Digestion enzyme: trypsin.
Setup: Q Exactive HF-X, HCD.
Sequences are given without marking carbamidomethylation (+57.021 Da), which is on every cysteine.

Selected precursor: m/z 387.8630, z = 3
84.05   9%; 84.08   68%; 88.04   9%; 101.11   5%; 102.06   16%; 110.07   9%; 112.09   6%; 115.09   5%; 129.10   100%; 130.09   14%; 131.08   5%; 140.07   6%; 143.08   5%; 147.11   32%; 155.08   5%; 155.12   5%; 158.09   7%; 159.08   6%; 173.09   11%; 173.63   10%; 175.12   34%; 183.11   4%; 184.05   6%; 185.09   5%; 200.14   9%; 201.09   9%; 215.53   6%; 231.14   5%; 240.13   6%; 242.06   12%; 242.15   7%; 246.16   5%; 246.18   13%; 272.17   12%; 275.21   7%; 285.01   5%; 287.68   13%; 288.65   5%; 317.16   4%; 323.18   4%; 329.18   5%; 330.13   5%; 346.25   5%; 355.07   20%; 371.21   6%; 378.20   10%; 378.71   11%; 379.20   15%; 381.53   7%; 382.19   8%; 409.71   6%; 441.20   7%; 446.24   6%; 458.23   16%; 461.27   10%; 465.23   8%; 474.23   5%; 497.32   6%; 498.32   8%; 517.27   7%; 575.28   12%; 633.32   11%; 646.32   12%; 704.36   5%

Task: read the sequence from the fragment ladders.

Precursor m/z 387.8630 at 3+ works out to 1160.567 Da neutral mass.

y series, C-terminal residue first, counted from water plus a proton (19.018):
y1 147.11: +128.09 = K
y2 275.21: +128.10 = K
y3 346.25: +71.04 = A
y4 461.27: +115.02 = D
y6 633.32: +172.05 = possibly D + G
y7 704.36: +71.04 = A
Difference between MH+ and the last y ion: 457.21 = a gap (residues unknown)

b-ion series, N-terminus onward, starting at 1.007 (a proton):
b2 200.14: +199.13 = possibly A + K
b3 329.18: +129.04 = E
b4 458.23: +129.05 = E

Partial sequence: [199.13 Da]EEA[172.05 Da]DAKK.

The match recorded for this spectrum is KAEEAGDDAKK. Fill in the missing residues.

The gap of 199.13 is KA, calculated 199.132.
The gap of 172.05 is GD, calculated 172.048.
Peptide mass: 1160.567 Da (calculated).

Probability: 99%
Identified fragments:
- 129.10: y1-H2O
- 84.08: imm K-NH3
- 147.11: y1
- 458.23: b4
- 102.06: imm E
- 130.09: y1-NH3
- 633.32: y6
- 461.27: y4
- 173.63: y3++
- 84.05: imm E-H2O
- 200.14: b2
- 88.04: imm D
- 382.19: prec-NH3+++
- 275.21: y2
- 441.20: b4-NH3
- 346.25: y3
- 704.36: y7
- 231.14: y4++
- 330.13: internal AEE
- 329.18: b3
- 288.65: y5++
- 101.11: a1
- 183.11: b2-NH3
- 317.16: y6++